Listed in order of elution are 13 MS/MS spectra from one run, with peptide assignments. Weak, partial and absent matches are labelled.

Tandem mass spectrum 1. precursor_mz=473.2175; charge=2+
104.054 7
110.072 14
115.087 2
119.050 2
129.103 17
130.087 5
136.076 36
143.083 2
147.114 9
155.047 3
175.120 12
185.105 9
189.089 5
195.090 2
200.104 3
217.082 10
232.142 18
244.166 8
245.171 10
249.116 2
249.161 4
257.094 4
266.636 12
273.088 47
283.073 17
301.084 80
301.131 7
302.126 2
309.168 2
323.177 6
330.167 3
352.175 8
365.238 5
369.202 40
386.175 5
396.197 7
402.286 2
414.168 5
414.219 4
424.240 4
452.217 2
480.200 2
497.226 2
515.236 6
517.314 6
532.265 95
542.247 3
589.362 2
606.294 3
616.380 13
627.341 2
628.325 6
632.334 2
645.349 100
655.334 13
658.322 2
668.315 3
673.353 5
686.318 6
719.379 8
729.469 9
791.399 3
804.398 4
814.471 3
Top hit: no confident match

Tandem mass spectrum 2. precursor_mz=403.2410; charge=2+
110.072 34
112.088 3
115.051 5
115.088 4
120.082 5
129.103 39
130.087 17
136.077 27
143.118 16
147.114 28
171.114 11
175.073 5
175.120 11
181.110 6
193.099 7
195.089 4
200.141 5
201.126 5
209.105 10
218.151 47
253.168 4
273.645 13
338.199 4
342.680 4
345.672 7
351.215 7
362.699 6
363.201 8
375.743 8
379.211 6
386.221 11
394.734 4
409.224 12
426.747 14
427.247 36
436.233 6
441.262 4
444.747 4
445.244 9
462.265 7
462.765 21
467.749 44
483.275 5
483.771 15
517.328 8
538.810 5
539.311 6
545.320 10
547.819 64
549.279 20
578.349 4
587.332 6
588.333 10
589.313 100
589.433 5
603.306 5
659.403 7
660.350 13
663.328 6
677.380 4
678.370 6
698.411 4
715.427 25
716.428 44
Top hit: unknown

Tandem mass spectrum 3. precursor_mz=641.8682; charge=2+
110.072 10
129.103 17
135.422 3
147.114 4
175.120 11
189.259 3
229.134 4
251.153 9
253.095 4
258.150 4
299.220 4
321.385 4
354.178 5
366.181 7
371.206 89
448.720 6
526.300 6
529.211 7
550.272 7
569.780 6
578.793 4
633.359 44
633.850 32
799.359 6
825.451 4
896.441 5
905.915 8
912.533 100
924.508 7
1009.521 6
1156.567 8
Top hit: RVDPATGQVLAR
Probability correct: 0.30
Runners-up: none close
Peak labels:
- 175.120: y(1)
- 229.134: y(2)-NH3
- 354.178: b(3)-NH3
- 371.206: b(3)
- 633.359: parent-NH3^2+
- 912.533: y(9)
- 924.508: b(9)

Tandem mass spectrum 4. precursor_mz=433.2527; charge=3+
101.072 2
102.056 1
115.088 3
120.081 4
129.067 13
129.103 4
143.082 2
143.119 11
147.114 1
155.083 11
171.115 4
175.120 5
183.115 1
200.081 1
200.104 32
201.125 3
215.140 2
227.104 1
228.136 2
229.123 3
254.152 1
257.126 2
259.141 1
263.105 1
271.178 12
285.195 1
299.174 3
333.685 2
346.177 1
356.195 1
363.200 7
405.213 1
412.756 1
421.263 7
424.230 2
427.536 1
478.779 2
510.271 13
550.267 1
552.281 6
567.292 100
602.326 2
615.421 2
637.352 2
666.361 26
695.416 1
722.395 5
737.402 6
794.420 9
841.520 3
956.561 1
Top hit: none found

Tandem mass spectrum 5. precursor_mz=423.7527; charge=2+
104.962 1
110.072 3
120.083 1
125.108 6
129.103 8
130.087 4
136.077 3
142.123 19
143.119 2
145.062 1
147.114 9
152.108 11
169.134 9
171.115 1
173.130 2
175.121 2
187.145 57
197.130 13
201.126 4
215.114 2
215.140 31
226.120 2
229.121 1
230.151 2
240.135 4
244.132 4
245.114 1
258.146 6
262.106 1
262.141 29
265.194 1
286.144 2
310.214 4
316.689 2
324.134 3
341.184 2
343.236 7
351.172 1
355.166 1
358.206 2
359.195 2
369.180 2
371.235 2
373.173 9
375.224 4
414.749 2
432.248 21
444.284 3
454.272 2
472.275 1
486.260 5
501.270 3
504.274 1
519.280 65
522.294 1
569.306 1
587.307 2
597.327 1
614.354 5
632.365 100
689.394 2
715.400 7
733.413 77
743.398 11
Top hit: LTLSGIDK
Probability correct: 0.99
Runners-up: none close
Backbone bonds with an ion: 7 of 7
Order not shown by the fragments: none
Peak labels:
- 129.103: y(1)-H2O
- 130.087: y(1)-NH3
- 143.119: int GI-CO
- 145.062: int SG
- 147.114: y(1)
- 171.115: int GI
- 173.130: int LS-CO
- 187.145: a(2)
- 197.130: b(2)-H2O
- 201.126: int LS
- 215.140: b(2)
- 229.121: int ID
- 240.135: int LSG-H2O
- 244.132: y(2)-H2O
- 245.114: y(2)-NH3
- 258.146: int LSG
- 262.141: y(2)
- 286.144: int GID
- 310.214: b(3)-H2O
- 316.689: y(6)^2+
- 358.206: y(7)-H2O^2+
- 359.195: int TLSG
- 373.173: int SGID
- 375.224: y(3)
- 414.749: parent-H2O^2+
- 432.248: y(4)
- 444.284: a(5)
- 454.272: b(5)-H2O
- 472.275: b(5)
- 501.270: y(5)-H2O
- 519.280: y(5)
- 614.354: y(6)-H2O
- 632.365: y(6)
- 715.400: y(7)-H2O
- 733.413: y(7)

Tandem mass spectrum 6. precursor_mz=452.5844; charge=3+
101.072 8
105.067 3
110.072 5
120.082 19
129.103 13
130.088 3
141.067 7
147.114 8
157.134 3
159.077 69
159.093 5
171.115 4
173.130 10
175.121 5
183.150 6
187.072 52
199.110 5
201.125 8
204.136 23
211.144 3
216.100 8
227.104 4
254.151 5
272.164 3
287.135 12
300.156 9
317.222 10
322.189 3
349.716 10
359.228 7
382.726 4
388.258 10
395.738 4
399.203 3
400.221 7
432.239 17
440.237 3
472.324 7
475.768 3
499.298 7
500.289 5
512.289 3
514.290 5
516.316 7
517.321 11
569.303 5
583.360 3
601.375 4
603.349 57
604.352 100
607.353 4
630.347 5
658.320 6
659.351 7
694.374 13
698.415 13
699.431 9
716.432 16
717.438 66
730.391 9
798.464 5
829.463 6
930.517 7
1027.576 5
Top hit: LSQPTVAFLHDK
Probability correct: 0.90
Runners-up: none close
Backbone bonds with an ion: 9 of 11
Order not shown by the fragments: L1-S2, H10-D11
Peak labels:
- 101.072: Q immonium
- 110.072: H immonium
- 120.082: F immonium
- 129.103: y(1)-H2O
- 130.088: y(1)-NH3
- 147.114: y(1)
- 173.130: a(2)
- 201.125: b(2)
- 399.203: y(3)
- 512.289: y(4)
- 514.290: y(9)^2+
- 569.303: y(10)-H2O^2+
- 659.351: y(5)
- 730.391: y(6)
- 829.463: y(7)
- 930.517: y(8)
- 1027.576: y(9)
Further peaks fit a co-eluting peptide: DALSQALGK [z=2] - b(2) 187.072, y(2) 204.136, b(3) 300.156, y(3) 317.222, y(4) 388.258, y(5) 516.316, y(6) 603.349

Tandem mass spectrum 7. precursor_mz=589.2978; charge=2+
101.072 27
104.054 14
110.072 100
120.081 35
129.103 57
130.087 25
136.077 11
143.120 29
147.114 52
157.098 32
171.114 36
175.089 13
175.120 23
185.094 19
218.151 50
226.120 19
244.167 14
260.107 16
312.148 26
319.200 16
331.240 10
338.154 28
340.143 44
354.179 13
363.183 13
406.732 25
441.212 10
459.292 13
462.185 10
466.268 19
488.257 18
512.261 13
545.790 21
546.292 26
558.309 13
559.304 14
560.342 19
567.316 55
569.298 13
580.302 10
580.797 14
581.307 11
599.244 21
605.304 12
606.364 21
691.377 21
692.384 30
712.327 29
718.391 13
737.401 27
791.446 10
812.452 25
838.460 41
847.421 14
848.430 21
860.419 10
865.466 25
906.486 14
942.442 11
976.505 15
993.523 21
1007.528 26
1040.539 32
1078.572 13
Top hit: HW[Oxidation]GMAIFTAK
Probability correct: 0.85
Runners-up: none close
Backbone bonds with an ion: 7 of 9
Order not shown by the fragments: G3-A5
Peak labels:
- 104.054: M immonium
- 110.072: H immonium
- 120.081: F immonium
- 129.103: y(1)-H2O
- 130.087: y(1)-NH3
- 147.114: y(1)
- 218.151: y(2)
- 260.107: int GMA
- 312.148: a(2)
- 319.200: y(3)
- 340.143: b(2)
- 462.185: int W[Oxidation]GMA
- 466.268: y(4)
- 512.261: y(9)-NH3^2+
- 599.244: b(5)
- 712.327: b(6)
- 838.460: y(8)
- 942.442: b(8)-H2O
- 1040.539: y(9)
Further peaks fit a co-eluting peptide: SPQQMFGALAK [z=2] - b(2) 185.094, b(4) 441.212, y(5) 459.292, y(6) 606.364, y(7) 737.401, y(8) 865.466, y(9) 993.523

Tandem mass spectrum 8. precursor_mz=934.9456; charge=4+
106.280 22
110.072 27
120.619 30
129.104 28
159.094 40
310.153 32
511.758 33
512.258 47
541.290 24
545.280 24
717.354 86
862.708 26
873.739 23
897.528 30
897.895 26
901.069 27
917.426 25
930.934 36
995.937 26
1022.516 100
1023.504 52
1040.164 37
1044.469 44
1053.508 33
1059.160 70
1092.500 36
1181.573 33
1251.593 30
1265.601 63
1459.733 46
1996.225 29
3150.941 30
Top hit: no peptide assigned

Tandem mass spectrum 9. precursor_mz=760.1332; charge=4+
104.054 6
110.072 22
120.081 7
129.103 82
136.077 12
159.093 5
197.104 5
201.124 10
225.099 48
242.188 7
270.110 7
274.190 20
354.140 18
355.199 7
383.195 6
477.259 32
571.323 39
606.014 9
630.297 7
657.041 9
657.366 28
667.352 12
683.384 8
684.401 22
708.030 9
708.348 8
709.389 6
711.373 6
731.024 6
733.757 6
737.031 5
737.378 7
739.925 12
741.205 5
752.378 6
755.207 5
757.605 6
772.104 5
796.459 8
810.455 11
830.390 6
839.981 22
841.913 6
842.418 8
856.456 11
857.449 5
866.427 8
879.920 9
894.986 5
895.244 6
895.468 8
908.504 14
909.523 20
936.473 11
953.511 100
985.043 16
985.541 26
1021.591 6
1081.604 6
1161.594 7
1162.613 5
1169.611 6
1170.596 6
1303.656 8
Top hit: AGEVRPSLVMEWDFSPEGEIVGFAMRK
Probability correct: 0.90
Runners-up: none close
Backbone bonds with an ion: 7 of 26
Order not shown by the fragments: A1-R5, P6-L8, M10-E11, D13-S15, P16-V21, G22-K27
Peak labels:
- 104.054: M immonium
- 120.081: F immonium
- 129.103: y(1)-H2O
- 159.093: W immonium
- 355.199: y(6)^2+
- 667.352: y(12)^2+
- 709.389: y(6)
- 810.455: b(8)
- 841.913: y(15)^2+
- 842.418: y(22)^3+
- 909.523: b(9)
- 1169.611: b(11)

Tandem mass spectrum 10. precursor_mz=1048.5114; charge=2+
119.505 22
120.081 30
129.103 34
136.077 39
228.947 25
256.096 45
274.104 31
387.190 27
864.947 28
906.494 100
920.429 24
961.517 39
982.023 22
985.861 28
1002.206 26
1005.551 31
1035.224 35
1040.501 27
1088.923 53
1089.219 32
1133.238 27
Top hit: unassigned

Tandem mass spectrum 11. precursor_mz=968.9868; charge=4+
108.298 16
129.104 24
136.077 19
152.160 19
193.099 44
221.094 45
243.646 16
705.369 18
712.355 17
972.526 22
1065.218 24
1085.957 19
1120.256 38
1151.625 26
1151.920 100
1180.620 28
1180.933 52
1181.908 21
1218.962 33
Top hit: no peptide assigned

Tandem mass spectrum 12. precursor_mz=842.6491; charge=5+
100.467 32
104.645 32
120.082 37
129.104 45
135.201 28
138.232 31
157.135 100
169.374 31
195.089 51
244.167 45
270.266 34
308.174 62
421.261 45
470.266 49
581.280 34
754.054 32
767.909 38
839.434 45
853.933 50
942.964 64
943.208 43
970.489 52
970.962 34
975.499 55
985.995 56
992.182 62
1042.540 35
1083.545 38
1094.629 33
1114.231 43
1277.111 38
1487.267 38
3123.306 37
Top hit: not identified

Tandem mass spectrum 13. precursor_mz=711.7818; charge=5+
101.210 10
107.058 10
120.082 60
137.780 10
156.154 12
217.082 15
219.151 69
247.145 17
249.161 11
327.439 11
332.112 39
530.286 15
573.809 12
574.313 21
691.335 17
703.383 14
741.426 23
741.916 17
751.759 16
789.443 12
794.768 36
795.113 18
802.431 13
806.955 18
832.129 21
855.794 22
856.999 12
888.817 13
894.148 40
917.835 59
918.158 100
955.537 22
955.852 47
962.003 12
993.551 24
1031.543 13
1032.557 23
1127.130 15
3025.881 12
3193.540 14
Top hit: FVSEDLLADALEFGHKAVMPLLDLQEQLREK
Probability correct: 0.90
Runners-up: none close
Backbone bonds with an ion: 10 of 30
Order not shown by the fragments: F1-V2, S3-E4, D5-L6, L11-V18, P20-Q25, E26-K31
Peak labels:
- 120.082: F immonium
- 219.151: a(2)
- 247.145: b(2)
- 332.112: int SED
- 691.335: b(6)
- 741.426: y(12)^2+
- 802.431: y(6)
- 806.955: y(13)^2+
- 832.129: y(21)^3+
- 855.794: y(22)^3+
- 894.148: y(23)^3+
- 917.835: y(24)^3+
- 955.537: y(25)^3+
- 1031.543: y(27)^3+

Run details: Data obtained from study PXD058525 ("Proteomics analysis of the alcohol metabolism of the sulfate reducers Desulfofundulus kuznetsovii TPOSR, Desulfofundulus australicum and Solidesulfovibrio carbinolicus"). Recorded for this sample: material: cells; genotype: wild type; treatment: electron donor: ethanol; dose: 20 mM; medium: sulfate basal medium with cobalt and vitamin B12; time: mid-exponential phase. For digestion, trypsin was used. Spectra from Orbitrap Exploris 480, fragmentation method HCD.